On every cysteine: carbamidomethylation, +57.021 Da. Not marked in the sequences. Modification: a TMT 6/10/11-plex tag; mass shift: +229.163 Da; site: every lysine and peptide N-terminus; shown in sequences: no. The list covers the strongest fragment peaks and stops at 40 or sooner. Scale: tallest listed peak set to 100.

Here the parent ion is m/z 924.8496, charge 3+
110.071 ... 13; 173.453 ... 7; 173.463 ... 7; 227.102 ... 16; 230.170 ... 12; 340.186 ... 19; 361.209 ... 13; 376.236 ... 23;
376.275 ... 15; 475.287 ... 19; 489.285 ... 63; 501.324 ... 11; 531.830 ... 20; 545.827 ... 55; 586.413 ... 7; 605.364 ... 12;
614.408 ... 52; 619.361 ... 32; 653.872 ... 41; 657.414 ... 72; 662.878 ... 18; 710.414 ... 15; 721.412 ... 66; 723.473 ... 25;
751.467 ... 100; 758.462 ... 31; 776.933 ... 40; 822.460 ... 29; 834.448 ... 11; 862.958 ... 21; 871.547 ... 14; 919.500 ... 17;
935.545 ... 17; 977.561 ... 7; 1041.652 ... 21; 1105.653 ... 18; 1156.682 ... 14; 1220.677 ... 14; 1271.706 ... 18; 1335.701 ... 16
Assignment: GITLHPELFSIDN(deam)GLLTPTM(ox)K
Confidence: 98%
Molecular formula: C120[13C]8H208N26[15N]2O37S
Theoretical neutral mass: 2771.5185 Da
Mass error: +3.1 ppm
Explained intensity: 94%
Cleavages seen: 15 of 20
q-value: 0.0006
Protein's organism: Homo sapiens
Measured neutral mass: 2771.527 Da
Order not shown by the fragments: G1-T3, P6-E7, P18-M20
Annotation: 110.071 H immonium | 227.102 internal PE | 230.170 whole tag | 340.186 internal PEL | 361.209 y4^2 | 376.236 b5^2 | 376.275 y1 | 489.285 b7^2 | 501.324 b3 | 545.827 b8^2 | 586.413 a4 | 614.408 b4 | 619.361 b9^2 | 653.872 b10-18^2 | 657.414 y4-64 | 662.878 b10^2 | 710.414 b11-18^2 | 721.412 y4 | 723.473 a5 | 751.467 b5 | 758.462 y5-64 | 776.933 b12^2 | 822.460 y5 | 834.448 b13^2 | 862.958 b14^2 | 871.547 y6-64 | 919.500 b15^2 | 935.545 y6 | 977.561 b7 | 1041.652 y8-64 | 1105.653 y8 | 1156.682 y9-64 | 1220.677 y9 | 1271.706 y10-64 | 1335.701 y10

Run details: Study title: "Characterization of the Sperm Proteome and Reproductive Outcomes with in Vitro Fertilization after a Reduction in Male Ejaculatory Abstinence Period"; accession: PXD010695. Taxonomy: Homo sapiens. The sample was digested using trypsin. These are HCD spectra acquired on Orbitrap Fusion.